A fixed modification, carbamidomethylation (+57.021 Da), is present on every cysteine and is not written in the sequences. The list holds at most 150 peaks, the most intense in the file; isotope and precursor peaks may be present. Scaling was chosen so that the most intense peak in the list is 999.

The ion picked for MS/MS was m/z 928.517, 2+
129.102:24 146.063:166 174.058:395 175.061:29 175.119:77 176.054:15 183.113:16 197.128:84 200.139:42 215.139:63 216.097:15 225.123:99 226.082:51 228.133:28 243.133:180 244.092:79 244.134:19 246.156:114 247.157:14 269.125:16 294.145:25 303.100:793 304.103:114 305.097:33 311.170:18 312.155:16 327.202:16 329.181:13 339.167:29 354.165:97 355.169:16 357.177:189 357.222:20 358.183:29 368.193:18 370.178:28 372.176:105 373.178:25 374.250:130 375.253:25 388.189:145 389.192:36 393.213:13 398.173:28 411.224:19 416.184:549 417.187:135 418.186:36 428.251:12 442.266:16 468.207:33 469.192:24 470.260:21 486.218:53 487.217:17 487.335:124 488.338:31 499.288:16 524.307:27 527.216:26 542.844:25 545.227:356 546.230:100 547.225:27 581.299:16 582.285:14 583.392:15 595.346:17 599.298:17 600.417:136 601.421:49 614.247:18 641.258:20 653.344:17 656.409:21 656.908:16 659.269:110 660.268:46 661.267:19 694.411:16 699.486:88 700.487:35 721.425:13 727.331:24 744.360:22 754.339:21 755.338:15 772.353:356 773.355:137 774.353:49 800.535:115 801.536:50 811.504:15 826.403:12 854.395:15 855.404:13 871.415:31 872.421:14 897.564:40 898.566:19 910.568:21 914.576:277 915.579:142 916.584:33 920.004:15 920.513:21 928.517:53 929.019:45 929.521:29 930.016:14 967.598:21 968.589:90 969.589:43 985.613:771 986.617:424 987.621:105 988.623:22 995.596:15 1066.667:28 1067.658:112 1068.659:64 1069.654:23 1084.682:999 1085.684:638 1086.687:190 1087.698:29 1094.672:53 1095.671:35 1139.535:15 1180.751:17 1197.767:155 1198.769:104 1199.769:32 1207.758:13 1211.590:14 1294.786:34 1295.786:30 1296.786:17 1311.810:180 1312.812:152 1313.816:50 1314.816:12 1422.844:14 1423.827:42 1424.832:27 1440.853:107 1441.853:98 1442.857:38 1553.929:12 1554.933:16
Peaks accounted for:
175.12	y1 +R
246.16	y2 +A
374.25	y3 +K
487.34	y4 +L
600.42	y5 +L
699.49	y6 +V
800.54	y7 +T
914.58	y8 +N
985.61	y9 +A
1084.68	y10 +V
542.84	y10(2+)
1197.77	y11 +I
1311.81	y12 +N
656.41	y12(2+)
1440.85	y13 +E
1553.93	y14 +L
174.06	b1 +[Acetyl]-M
303.10	b2 +E
416.18	b3 +L
545.23	b4 +E
659.27	b5 +N
772.35	b6 +I
871.42	b7 +V
357.22	y3-NH3
583.39	y5-NH3
967.60	y9-H2O
968.59	y9-NH3
1066.67	y10-H2O
1067.66	y10-NH3
1294.79	y12-NH3
1422.84	y13-H2O
1423.83	y13-NH3
398.17	b3-H2O
527.22	b4-H2O
641.26	b5-H2O
754.34	b6-H2O
854.40	b7-NH3
1139.54	b10-H2O
146.06	a1
388.19	a3
744.36	a6
920.00	parent-NH3(2+)
928.52	parent(2+)
200.14	internal KA
215.14	internal EL-CO
216.10	internal NT
225.12	internal EL-H2O
226.08	internal EN-H2O
228.13	internal NI
243.13	internal EL
244.09	internal EN
327.20	internal NIV
339.17	internal LEN-H2O
354.17	internal ELE-H2O
357.18	internal LEN
372.18	internal ELE
428.25	internal NTVL
470.26	internal LENI
486.22	internal ELEN
175.06	b1+i
244.13	internal EL+i
247.16	y2+i
304.10	b2+i
355.17	internal ELE-H2O+i
358.18	internal LEN+i
373.18	internal ELE+i
375.25	y3+i
389.19	a3+i
417.19	b3+i
487.22	internal ELEN+i
488.34	y4+i
546.23	b4+i
601.42	y5+i
656.91	y12(2+)+i
660.27	b5+i
661.27	b5+2i
700.49	y6+i
755.34	b6-H2O+i
773.36	b6+i
774.35	b6+2i
801.54	y7+i
855.40	b7-NH3+i
872.42	b7+i
915.58	y8+i
916.58	y8+2i
920.51	parent-NH3(2+)+i
929.02	parent(2+)+i
929.52	parent(2+)+2i
930.02	parent(2+)+3i
969.59	y9-NH3+i
986.62	y9+i
987.62	y9+2i
988.62	y9+3i
1068.66	y10-NH3+i
1069.65	y10-NH3+2i
1085.68	y10+i
1086.69	y10+2i
1087.70	y10+3i
1198.77	y11+i
1199.77	y11+2i
1295.79	y12-NH3+i
1296.79	y12-NH3+2i
1312.81	y12+i
1313.82	y12+2i
1314.82	y12+3i
1424.83	y13-NH3+i
1441.85	y13+i
1442.86	y13+2i
1554.93	y14+i
Ranking:
1. [Acetyl]-MELENIVANTVLLKAR (99%)
Mods: acetylation on the N-terminus
Monoisotopic mass: 1855.0237 Da
Share of listed intensity explained: 92%
Bond coverage: 15 of 15
Precursor neutral mass: 1855.019 Da
Residues whose order the peaks leave open: none

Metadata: The sample was taken from Homo sapiens. The peptides result from digestion with trypsin. MS/MS fragmentation: HCD.